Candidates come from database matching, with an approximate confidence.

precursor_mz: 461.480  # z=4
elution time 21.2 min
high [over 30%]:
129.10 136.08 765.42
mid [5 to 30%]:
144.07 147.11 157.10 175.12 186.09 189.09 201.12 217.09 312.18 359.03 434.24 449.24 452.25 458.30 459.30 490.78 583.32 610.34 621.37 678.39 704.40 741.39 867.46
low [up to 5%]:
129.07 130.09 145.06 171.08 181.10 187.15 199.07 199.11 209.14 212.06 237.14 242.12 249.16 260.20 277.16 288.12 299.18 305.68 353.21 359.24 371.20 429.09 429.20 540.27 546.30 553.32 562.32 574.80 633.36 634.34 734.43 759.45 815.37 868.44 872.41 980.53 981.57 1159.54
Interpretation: GVYQHVTGEMMGGHAIR
Assignment confidence: very high, 99%
Molecular formula: C78H123N25O23S2
Calculated mass: 1841.8665 Da
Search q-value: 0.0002
Protein match: Cathepsin B (CTSB, P07858)
Position in protein: 265-281
Taxon: Homo sapiens
Precursor neutral mass: 1841.891 Da
Specificity: one end was not made by the enzyme
Marked peaks: 175.12: y1, 359.24: y3, 553.32: y5, 277.16: y5^2+, 610.34: y6, 305.68: y6^2+, 741.39: y7, 371.20: y7^2+, 872.41: y8, 1159.54: y11, 157.10: b2, 129.10: a2, 288.12: int TGE, 136.08: imm. Y

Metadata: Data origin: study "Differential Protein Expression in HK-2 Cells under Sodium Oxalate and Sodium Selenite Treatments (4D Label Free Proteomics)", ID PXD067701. The specimen is from Homo sapiens. Experimental condition: strain: HK-2; material: cells. The protease used was trypsin. Run on Q Exactive, fragmented with HCD.